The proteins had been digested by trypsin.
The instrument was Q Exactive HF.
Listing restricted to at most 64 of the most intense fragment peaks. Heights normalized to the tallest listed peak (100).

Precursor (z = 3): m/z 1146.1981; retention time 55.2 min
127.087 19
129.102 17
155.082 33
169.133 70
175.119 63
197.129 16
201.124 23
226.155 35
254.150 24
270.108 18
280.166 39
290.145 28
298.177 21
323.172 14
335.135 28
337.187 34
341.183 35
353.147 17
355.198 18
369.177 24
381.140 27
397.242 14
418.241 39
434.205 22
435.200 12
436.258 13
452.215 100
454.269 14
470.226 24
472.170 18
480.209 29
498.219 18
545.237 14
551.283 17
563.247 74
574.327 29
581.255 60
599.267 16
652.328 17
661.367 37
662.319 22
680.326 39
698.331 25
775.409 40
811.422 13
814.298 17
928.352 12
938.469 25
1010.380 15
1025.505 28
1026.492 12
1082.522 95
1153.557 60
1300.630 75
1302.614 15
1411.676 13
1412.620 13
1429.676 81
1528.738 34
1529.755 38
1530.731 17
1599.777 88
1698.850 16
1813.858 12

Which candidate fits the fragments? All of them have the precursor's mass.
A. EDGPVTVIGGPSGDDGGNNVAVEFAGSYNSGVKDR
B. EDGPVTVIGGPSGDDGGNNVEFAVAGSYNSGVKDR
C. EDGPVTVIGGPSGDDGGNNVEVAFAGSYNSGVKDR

(A)
b and y ions that find a matching peak: 19 for A, 16 for B and 17 for C.

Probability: 0.99
Fragment annotation:
- internal-GP-CO, 127.087
- internal-GP, 155.082
- internal-PV-CO, 169.133
- y1+, 175.119
- internal-PV, 197.129
- internal-VT, 201.124
- internal-GPV, 254.150
- internal-DGP, 270.108
- internal-PVT-H2O, 280.166
- y2+, 290.145
- internal-PVT, 298.177
- internal-GPVT, 355.198
- internal-DGPV, 369.177
- b4-H2O+, 381.140
- internal-PVTV, 397.242
- y3+, 418.241
- a5+, 470.226
- internal-PSGDD, 472.170
- b5-H2O+, 480.209
- b5+, 498.219
- y5+, 574.327
- b6-H2O+, 581.255
- b6+, 599.267
- y6+, 661.367
- b7-H2O+, 680.326
- b7+, 698.331
- y7+, 775.409
- b8+, 811.422
- y8+, 938.469
- y9+, 1025.505
- y10+, 1082.522
- y11+, 1153.557
- y12+, 1300.630
- y13-H2O+, 1411.676
- y13+, 1429.676
- y14+, 1528.738
- y14+ isotope, 1529.755
- y15+, 1599.777
- y16+, 1698.850